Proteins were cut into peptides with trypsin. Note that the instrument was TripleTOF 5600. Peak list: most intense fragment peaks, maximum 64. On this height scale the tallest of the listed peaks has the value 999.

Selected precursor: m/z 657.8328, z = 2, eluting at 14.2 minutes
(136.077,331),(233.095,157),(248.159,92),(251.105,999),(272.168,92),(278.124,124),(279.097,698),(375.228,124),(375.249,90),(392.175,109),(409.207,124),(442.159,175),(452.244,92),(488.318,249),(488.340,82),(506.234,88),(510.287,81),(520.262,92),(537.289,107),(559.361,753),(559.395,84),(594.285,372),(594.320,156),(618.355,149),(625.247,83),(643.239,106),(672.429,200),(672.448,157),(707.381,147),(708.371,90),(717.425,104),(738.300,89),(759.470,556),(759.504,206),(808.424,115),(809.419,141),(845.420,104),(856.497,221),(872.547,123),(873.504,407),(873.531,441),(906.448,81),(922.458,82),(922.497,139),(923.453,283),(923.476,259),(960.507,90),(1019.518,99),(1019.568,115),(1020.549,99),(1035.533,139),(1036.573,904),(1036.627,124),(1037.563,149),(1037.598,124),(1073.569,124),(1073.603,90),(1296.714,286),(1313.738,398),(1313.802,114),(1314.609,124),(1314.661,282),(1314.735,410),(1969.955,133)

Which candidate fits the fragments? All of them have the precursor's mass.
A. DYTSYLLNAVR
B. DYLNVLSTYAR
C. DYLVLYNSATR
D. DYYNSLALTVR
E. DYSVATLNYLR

D fits best. Series b and y, matched ions: 2 for A, 6 for B, 4 for C, 10 for D and 2 for E.

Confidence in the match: probable, 90%
Peak annotations:
* 375.228 = y3
* 488.318 = y4
* 559.361 = y5
* 672.448 = y6
* 759.470 = y7
* 873.504 = y8
* 1036.573 = y9
* 279.097 = b2
* 442.159 = b3
* 643.239 = b5
* 856.497 = y8-NH3
* 1019.568 = y9-NH3
* 510.287 = y9-NH3^2+
* 738.300 = b6-H2O
* 251.105 = a2
* 1314.661 = precursor
* 136.077 = immonium Y